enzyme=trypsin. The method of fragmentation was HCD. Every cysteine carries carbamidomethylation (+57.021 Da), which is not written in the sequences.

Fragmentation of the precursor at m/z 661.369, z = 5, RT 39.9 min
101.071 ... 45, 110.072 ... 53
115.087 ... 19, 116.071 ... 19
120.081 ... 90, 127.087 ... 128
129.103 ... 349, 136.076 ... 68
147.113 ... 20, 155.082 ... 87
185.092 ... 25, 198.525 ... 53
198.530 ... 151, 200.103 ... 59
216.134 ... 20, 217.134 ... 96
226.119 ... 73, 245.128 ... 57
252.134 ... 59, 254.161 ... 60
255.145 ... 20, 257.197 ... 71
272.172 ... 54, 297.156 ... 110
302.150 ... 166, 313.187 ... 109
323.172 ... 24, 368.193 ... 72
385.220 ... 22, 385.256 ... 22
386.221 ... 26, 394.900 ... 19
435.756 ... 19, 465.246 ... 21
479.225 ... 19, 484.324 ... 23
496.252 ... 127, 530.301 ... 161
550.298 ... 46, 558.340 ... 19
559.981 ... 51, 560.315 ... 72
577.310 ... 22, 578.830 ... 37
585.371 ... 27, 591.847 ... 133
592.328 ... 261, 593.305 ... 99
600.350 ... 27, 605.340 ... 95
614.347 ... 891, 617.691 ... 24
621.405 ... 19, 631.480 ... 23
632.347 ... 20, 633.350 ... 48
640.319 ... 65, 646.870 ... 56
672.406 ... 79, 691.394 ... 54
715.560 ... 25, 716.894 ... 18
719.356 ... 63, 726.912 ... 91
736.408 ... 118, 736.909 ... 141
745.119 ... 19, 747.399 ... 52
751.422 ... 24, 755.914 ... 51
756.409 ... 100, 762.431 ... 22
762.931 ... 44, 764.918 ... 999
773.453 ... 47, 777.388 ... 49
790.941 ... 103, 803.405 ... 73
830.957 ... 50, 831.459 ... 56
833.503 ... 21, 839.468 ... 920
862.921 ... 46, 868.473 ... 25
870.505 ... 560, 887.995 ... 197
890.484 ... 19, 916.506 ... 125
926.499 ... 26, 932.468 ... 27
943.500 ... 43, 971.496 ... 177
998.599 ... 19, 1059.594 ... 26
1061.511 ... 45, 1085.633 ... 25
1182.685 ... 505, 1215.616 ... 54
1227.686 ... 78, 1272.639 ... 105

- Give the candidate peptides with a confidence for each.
  KKPRPPEPEPAPFGPPGAAAQPSKPTSTVLPR, very high

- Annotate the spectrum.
    101.071 imm Q
  120.081 imm F
  127.087 int(GP-CO)
  129.103 b2²⁺
  155.082 int(GP)
  185.092 int(PS)
  200.103 int(AQ)
  216.134 int(SK)
  217.134 int(PF-CO)
  226.119 int(QP)
  245.128 int(PF)
  252.134 int(GPP)
  254.161 y2-H2O
  255.145 y2-NH3
  257.197 b2
  272.172 y2
  297.156 int(AQP)
  302.150 int(PFG)
  313.187 int(PSK)
  323.172 int(PPGA)
  368.193 int(AAQP)
  385.256 y3
  386.221 b10³⁺
  394.900 y11³⁺
  435.756 y8²⁺
  465.246 int(PPGAAA)
  484.324 y4
  496.252 int(PFGPP)
  530.301 b9²⁺
  559.981 y17³⁺
  560.315 y17³⁺ isotope
  577.310 int(PRPPE)
  578.830 b10²⁺
  585.371 y5
  591.847 y11²⁺
  592.328 y18³⁺
  605.340 b11-H2O²⁺
  614.347 b11²⁺
  646.870 y12-H2O²⁺
  672.406 y6
  691.394 y13²⁺
  726.912 y14²⁺
  736.408 b13²⁺
  736.909 b13²⁺ isotope
  755.914 b14-H2O²⁺
  756.409 b14-NH3²⁺
  762.431 y15²⁺
  764.918 b14²⁺
  773.453 y7
  790.941 y16²⁺
  830.957 y17-NH3²⁺
  831.459 y17-NH3²⁺ isotope
  833.503 b7
  839.468 y17²⁺
  870.505 y8
  887.995 y18²⁺
  890.484 b17²⁺
  916.506 y19²⁺
  998.599 y9
  1059.594 b9
  1085.633 y10
  1182.685 y11
  1227.686 b11